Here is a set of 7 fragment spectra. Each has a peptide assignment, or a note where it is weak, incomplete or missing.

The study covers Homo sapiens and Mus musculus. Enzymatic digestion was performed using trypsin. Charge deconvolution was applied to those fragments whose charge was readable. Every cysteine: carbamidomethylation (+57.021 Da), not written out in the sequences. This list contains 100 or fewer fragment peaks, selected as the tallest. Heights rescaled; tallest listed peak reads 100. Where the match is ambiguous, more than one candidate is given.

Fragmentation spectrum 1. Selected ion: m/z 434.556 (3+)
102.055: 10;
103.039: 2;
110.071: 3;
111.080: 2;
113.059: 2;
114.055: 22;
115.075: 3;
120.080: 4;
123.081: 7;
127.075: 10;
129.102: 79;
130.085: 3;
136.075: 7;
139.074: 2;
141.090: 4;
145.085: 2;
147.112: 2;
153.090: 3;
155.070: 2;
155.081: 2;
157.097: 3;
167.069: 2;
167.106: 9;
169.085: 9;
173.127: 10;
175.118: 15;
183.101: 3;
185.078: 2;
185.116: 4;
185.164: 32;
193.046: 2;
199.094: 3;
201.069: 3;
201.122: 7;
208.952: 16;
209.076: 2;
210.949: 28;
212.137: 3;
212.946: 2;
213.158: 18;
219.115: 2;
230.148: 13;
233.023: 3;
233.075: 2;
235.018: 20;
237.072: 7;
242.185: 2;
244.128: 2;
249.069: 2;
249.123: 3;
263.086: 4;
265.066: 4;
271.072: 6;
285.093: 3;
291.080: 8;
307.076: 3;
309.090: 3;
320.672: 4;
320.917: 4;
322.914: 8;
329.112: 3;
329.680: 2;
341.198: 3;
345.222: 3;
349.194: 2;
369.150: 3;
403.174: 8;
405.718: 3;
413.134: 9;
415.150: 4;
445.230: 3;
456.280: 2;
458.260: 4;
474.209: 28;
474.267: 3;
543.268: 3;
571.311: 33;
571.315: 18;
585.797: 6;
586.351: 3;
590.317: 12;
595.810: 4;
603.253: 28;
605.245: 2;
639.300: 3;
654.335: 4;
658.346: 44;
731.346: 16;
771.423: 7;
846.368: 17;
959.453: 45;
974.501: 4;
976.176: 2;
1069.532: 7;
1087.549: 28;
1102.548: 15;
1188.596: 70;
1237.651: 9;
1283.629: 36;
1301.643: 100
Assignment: LVCSSPSPAEVR
Assignment confidence: very likely, 90%
Runners-up: n/a
Calculated mass: 1300.6445 Da
Intensity explained: 25%
Protein's organism: Mus musculus
Fragment matches: 175.12 -> y1 +R, 474.27 -> y4 +AEV, 571.32 -> y5 +P, 658.35 -> y6 +S, 329.68 -> y6(2+), 213.16 -> b2 +LV, 731.35 -> b7, 320.67 -> y6-H2O(2+), 185.16 -> a2, 1301.64 -> parent, 102.06 -> imm E

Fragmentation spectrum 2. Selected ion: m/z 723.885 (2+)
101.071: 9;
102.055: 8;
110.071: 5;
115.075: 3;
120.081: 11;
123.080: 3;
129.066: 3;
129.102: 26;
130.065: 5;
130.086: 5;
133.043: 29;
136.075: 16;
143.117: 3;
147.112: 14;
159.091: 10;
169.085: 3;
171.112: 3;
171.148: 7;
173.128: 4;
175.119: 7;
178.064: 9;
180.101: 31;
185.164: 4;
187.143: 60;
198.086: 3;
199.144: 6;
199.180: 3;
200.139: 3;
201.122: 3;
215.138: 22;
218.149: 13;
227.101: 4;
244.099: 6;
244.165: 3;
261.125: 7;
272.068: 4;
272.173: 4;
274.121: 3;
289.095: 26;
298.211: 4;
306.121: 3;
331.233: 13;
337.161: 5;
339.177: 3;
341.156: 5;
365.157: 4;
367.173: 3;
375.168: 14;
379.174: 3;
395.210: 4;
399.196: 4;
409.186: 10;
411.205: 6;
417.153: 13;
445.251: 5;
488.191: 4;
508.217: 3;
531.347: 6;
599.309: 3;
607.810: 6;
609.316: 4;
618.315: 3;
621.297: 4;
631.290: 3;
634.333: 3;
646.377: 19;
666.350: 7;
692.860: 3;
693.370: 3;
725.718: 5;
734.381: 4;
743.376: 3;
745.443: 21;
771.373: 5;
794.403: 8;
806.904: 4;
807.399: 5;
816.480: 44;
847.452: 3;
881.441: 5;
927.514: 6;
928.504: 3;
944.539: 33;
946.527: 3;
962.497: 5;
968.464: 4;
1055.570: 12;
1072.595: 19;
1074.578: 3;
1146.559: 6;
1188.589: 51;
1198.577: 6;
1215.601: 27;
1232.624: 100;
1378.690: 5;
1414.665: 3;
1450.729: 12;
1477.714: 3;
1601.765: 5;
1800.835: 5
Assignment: TLCDVILTVQER
Assignment confidence: likely, 75%
Runners-up: n/a
Fragment matches: 175.12 -> y1 +R, 1072.60 -> y9, 1232.62 -> y10 +C, 215.14 -> b2 +TL, 375.17 -> b3 +C, 1055.57 -> y9-NH3, 1215.60 -> y10-NH3, 607.81 -> y10-H2O(2+), 187.14 -> a2, 101.07 -> imm Q, 102.06 -> imm E, 133.04 -> imm C(cam)

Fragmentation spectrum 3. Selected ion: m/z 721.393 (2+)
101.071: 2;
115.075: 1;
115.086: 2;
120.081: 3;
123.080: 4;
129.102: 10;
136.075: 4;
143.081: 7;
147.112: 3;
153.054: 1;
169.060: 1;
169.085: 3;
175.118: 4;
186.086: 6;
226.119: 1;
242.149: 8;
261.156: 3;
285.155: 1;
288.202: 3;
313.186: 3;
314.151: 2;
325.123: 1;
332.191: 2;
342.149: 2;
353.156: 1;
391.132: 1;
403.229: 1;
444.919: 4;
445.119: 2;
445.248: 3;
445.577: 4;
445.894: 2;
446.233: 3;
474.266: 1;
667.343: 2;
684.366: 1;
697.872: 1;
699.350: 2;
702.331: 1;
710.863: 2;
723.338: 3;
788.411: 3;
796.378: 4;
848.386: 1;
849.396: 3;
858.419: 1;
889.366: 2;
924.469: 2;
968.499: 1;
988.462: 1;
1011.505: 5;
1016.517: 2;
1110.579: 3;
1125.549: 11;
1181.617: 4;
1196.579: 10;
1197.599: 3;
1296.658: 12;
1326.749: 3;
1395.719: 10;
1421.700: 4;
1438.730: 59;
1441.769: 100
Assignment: DLDRIAGQVAAANK
Assignment confidence: very likely, 90%
Runners-up: n/a
Calculated mass: 1440.7685 Da
Intensity explained: 38%
Fragment matches: 147.11 -> y1 +K, 261.16 -> y2 +N, 332.19 -> y3 +A, 403.23 -> y4 +A, 474.27 -> y5 +A, 1326.75 -> y13, 684.37 -> b6, 968.50 -> b9 +GQV, 1110.58 -> b11 +AA, 1181.62 -> b12 +A, 129.10 -> y1-H2O, 667.34 -> b6-NH3, 1441.77 -> parent, 101.07 -> imm Q

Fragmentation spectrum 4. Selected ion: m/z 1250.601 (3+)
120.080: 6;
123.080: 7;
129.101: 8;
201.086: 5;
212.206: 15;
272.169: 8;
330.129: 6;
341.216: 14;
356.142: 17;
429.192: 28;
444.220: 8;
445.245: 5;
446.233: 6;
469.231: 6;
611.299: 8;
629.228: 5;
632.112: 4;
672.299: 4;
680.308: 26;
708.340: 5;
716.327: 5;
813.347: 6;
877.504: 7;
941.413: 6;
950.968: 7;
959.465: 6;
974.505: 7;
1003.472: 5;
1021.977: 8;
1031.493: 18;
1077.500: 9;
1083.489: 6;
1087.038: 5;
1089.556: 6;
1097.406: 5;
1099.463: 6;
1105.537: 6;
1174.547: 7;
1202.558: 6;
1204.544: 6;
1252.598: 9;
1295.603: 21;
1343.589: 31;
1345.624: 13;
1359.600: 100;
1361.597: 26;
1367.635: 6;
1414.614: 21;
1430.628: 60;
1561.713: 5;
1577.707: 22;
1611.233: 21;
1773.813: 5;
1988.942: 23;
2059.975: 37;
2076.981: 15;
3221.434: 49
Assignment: MKIFVGNVDGADTTPEELAALFAPYGTVM[+15.9949]SCAVMK
Assignment confidence: long shot, 35%
Runners-up: MKIFVGNVDGADTTPEELAALFAPYGTVMSCAVM[+15.9949]K (long shot, 25%)
Same sequence; the site is what is uncertain.
Fragment matches under the best match: 941.41 -> y8, 1099.46 -> y10 +GT, 1359.60 -> y12 +PY, 680.31 -> y12(2+), 1430.63 -> y13 +A, 1577.71 -> y14 +F, 445.25 -> b8(2+), 959.47 -> b18(2+), 1988.94 -> b19 +A, 2059.98 -> b20 +A, 1087.04 -> b21(2+) +L, 129.10 -> y1-H2O, 1295.60 -> y12-CH4SO, 950.97 -> b18-NH3(2+), 1021.98 -> b20-NH3(2+), 1345.62 -> b26-H2O(2+), 356.14 -> int PEE, 429.19 -> int TTPE, 611.30 -> int PEELAA, 120.08 -> imm F

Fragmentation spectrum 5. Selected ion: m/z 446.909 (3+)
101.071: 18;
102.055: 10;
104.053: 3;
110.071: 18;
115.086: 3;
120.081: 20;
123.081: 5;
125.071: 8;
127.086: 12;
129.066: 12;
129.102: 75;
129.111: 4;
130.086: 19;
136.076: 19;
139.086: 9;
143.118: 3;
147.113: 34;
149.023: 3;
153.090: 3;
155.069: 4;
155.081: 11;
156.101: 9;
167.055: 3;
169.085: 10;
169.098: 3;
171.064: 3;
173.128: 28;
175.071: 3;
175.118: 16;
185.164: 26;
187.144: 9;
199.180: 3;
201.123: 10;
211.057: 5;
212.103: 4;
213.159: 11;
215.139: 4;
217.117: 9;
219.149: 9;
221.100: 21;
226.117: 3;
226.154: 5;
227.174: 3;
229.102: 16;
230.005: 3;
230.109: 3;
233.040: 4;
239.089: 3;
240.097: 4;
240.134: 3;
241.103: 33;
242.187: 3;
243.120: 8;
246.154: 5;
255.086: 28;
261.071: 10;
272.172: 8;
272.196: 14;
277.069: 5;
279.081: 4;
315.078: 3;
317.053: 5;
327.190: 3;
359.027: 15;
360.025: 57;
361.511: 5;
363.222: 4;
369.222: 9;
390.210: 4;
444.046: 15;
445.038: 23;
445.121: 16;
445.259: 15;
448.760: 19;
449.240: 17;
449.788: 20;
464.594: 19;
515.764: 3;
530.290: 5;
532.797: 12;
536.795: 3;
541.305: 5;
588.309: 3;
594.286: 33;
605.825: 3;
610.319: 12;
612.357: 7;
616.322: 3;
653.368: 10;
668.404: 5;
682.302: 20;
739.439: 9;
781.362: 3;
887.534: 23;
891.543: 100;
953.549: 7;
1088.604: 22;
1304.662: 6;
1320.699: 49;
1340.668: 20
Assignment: QEQDLLHKTAR
Assignment confidence: very likely, 90%
Runners-up: n/a
Calculated mass: 1337.7052 Da
Intensity explained: 9%
Fragment matches: 175.12 -> y1 +R, 246.15 -> y2 +A, 612.36 -> y5 +HKT, 363.22 -> y6(2+) +L, 953.55 -> y8 +DL, 541.31 -> y9(2+) +Q, 605.83 -> y10(2+) +E, 532.80 -> y9-NH3(2+), 240.10 -> b2-H2O, 101.07 -> a1, 230.11 -> a2, 102.06 -> imm E, 110.07 -> imm H, 129.11 -> imm R

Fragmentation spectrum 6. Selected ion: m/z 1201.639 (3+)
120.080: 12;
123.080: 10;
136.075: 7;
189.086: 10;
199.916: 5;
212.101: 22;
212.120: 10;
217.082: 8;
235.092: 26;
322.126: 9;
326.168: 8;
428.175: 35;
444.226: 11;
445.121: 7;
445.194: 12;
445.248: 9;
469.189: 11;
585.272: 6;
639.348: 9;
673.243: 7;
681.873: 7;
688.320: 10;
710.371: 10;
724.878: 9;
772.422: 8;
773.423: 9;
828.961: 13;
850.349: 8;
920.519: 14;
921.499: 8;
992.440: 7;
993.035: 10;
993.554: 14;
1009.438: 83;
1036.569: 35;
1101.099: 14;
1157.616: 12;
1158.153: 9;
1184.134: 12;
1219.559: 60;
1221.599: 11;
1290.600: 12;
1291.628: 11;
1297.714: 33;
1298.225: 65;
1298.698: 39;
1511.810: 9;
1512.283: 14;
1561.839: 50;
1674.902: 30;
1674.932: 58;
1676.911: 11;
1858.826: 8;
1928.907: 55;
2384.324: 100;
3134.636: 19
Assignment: ELKSHIQSLPDLSLLPNVTGGLAPLPSAGDLFSTD
Assignment confidence: very likely, 90%
Runners-up: n/a
Calculated mass: 3601.8879 Da
Intensity explained: 69%
Fragment matches: 235.09 -> y2 +TD, 322.13 -> y3 +S, 469.19 -> y4 +F, 1009.44 -> y10, 1219.56 -> y12 +PL, 1290.60 -> y13 +A, 1928.91 -> y20, 1036.57 -> b9, 724.88 -> b13(2+), 1561.84 -> b14 +L, 1674.93 -> b15 +L, 993.04 -> b18(2+) +PNV, 2384.32 -> b23, 1297.71 -> b25(2+) +PL, 3134.64 -> b31, 217.08 -> y2-H2O, 772.42 -> b14-H2O(2+), 828.96 -> b15-H2O(2+), 1184.13 -> b23-NH3(2+), 189.09 -> int ST, 212.10 -> int PN, 326.17 -> int LPD, 428.18 -> int PSAGD, 120.08 -> imm F, 1298.23 -> b25(2+) M+1

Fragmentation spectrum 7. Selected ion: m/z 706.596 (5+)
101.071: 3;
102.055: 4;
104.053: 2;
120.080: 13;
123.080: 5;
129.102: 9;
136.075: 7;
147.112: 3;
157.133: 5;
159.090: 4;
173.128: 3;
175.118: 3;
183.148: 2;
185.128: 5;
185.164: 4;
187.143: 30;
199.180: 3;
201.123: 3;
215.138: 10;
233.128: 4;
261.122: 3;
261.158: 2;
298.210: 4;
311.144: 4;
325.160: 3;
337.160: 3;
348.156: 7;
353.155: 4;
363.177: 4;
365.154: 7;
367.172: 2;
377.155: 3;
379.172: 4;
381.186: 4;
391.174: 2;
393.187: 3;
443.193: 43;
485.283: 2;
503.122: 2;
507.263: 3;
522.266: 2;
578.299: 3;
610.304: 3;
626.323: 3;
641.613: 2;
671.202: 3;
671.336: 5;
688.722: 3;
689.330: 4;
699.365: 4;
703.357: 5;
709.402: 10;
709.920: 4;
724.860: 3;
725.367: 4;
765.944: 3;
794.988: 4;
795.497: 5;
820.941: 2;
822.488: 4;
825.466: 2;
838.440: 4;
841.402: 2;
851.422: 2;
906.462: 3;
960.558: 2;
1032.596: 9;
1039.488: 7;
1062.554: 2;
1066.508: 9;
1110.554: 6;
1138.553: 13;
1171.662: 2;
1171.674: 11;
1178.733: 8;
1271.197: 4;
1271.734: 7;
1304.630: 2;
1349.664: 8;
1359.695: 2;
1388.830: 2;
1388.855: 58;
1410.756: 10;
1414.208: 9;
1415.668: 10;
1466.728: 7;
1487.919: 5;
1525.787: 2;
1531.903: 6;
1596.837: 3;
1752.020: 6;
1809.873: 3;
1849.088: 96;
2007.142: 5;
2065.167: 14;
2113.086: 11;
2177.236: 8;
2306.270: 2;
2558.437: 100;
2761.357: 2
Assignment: TIPYSDKLFGMVLGSAPYTVPLPKKPVQSGPLK
Assignment confidence: very likely, 90%
Runners-up: n/a
Calculated mass: 3527.9466 Da
Intensity explained: 39%
Protein's organism: Mus musculus
Fragment matches: 147.11 -> y1 +K, 825.47 -> y8, 1178.73 -> y11 +PKK, 1388.86 -> y13 +PL, 1487.92 -> y14 +V, 794.99 -> y15(2+) +T, 1752.02 -> y16 +Y, 1849.09 -> y17 +P, 960.56 -> y18(2+) +A, 2007.14 -> y19 +S, 1032.60 -> y20(2+) +G, 688.72 -> y20(3+), 2177.24 -> y21 +L, 215.14 -> b2 +TI, 129.10 -> y1-H2O, 724.86 -> b13-NH3(2+), 1062.55 -> b20-NH3(2+), 1110.55 -> b21-H2O(2+), 187.14 -> a2, 101.07 -> imm Q, 104.05 -> imm M, 120.08 -> imm F, 136.08 -> imm Y, 725.37 -> b13-NH3(2+) M+1, 795.50 -> y15(2+) M+1